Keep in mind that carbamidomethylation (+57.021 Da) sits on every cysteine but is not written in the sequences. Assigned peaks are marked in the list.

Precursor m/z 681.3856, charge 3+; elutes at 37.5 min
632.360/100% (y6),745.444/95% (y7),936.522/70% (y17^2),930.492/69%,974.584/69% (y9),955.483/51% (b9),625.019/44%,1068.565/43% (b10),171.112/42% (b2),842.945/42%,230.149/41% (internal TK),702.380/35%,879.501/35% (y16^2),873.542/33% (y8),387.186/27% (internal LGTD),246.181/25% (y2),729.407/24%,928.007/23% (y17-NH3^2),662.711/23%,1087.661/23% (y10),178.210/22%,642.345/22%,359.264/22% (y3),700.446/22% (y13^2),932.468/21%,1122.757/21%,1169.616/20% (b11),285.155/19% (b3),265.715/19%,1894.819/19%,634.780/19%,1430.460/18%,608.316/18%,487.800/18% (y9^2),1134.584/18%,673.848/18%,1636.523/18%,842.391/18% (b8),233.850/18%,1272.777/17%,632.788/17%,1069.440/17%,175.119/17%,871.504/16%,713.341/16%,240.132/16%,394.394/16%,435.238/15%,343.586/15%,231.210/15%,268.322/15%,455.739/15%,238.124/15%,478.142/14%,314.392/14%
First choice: GLNENDKALITKLGTDIVK (prob. 99%)
PTMs: none
Molecular formula: C89H156N24O30
Monoisotopic mass: 2041.1419 Da
Protein: succinate dehydrogenase (Fjoh_0676, A5FM52)
Position in protein: 381-399
Species: Flavobacterium johnsoniae
Measured neutral mass: 2041.135 Da

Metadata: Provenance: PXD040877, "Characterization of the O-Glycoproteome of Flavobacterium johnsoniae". Species of origin: Flavobacterium johnsoniae UW101. Conditions of this sample: strain: UW101; extract: SDS-PAGE gel bands, trypsin digest. Digestion enzyme: trypsin. Spectra were acquired on Orbitrap Fusion Lumos.